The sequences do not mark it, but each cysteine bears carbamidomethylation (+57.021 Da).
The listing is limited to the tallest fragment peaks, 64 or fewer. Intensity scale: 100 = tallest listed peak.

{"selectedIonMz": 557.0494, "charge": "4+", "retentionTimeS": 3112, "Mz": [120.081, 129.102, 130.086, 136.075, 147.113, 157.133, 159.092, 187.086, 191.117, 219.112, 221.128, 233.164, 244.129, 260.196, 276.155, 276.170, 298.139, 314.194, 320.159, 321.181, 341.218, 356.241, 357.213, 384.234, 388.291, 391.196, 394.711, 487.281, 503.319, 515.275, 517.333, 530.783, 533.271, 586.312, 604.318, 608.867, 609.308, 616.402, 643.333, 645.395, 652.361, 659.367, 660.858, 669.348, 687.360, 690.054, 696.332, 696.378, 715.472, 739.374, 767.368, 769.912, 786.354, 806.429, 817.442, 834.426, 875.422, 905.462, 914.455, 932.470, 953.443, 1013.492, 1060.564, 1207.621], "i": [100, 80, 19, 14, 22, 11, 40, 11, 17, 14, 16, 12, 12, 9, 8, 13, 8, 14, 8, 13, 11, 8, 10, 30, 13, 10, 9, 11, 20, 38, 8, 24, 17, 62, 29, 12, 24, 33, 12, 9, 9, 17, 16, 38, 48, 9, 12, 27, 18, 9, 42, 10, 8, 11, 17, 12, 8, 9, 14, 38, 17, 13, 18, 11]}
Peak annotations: y1 147.11, y2 276.16, y4 517.33, y5 645.40, y7 817.44, y8 932.47, y9 1060.56, y9++ 530.78, y10 1207.62, y10++ 604.32, y11++ 660.86, y12++ 696.38, y13++ 769.91, b3 384.23, b4 515.28, b5 586.31, b6 687.36, b7 834.43, b8 905.46, y1-H2O 129.10, y1-NH3 130.09, y5-H2O++ 314.19, y8-H2O 914.46, b6-H2O 669.35, a3 356.24, a4 487.28, a6 659.37, a7 806.43, internal FA-CO 191.12, internal FA 219.11, internal KD 244.13, internal FK 276.17, internal ATF 320.16, internal FKD 391.20, Imm-F 120.08
Peptide candidates: {"[+43.0058]-RLAMATFALFKDGDQKLEK": "99%"}
Mods: carbamylation on the N-terminus; Calculated mass: 2224.1674 Da; Mass error: +0.5 ppm; Explained intensity: 65%; From protein: Steroid 17-alpha-hydroxylase/17,20 lyase (CYP17A1, P05093); Position in protein: 126-144; Organism: Homo sapiens; Measured neutral mass: 2224.168 Da

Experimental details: The biological material was derived from Homo sapiens. Conditions of this sample: clinical group: histologically normal; time: fetal; material: testis; extract: basic reversed-phase peptide fractionation; method: basic reversed-phase fractionation, LTQ Orbitrap Elite; fraction: 02. Proteins were cut into peptides with trypsin. The fragments were produced by HCD.